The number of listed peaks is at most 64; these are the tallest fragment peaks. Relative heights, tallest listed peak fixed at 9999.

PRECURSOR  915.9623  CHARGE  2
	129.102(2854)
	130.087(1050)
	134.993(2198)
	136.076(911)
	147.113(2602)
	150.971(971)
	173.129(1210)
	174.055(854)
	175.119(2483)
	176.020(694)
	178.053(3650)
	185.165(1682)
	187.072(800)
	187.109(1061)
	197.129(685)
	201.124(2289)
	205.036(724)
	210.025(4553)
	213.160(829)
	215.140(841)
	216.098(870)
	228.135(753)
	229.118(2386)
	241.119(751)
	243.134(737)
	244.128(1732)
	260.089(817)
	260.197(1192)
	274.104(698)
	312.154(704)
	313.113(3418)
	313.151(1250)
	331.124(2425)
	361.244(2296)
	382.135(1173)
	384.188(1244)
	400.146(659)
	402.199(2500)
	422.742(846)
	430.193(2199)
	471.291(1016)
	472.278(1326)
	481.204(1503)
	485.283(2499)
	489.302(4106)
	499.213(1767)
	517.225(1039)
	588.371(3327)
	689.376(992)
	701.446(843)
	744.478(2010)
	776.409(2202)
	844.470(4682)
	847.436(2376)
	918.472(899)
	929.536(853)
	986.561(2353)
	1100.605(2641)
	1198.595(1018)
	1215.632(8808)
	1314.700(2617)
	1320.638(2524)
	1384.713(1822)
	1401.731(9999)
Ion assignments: 147.113: y1 +K, 260.197: y2 +I, 361.244: y3 +T, 489.302: y4 +Q, 588.371: y5 +V, 929.536: y8 +NNL, 986.561: y9 +G, 1100.605: y10 +N, 1215.632: y11 +D, 1314.700: y12 +V, 1401.731: y13 +S, 187.072: b2 +AD, 274.104: b3 +S, 331.124: b4 +G, 430.193: b5 +V, 517.225: b6 +S, 129.102: y1-H2O, 130.087: y1-NH3, 471.291: y4-H2O, 472.278: y4-NH3, 1198.595: y11-NH3, 1384.713: y13-NH3, 313.113: b4-H2O, 499.213: b6-H2O, 402.199: a5, 185.165: internal LV-CO, 187.109: internal VS, 197.129: internal TI-H2O, 213.160: internal LV, 215.140: internal TI, 228.135: internal NL, 244.128: internal SGV, 260.089: internal DSG
Top hit: ADSGVSVDNGNNLVQTIK
Certainty: 99%
Calculated monoisotopic mass: 1829.9119 Da; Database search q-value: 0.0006; Taxon: Saccharomyces cerevisiae; Observed mass: 1829.910 Da; Termini: one end was not made by the enzyme

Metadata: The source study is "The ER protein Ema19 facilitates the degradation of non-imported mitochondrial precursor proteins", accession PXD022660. Species in the dataset: Chlamydomonas reinhardtii and Saccharomyces cerevisiae. Recorded for this sample: material: cell lysate; medium: full medium with 2% glucose; extract: GFP-Trap co-immunoprecipitation, on-bead tryptic digest. Protease for the digest: trypsin. The instrument in this experiment was Q Exactive HF. Processing: isotope clusters collapsed and converted to charge 1; other peaks left as measured.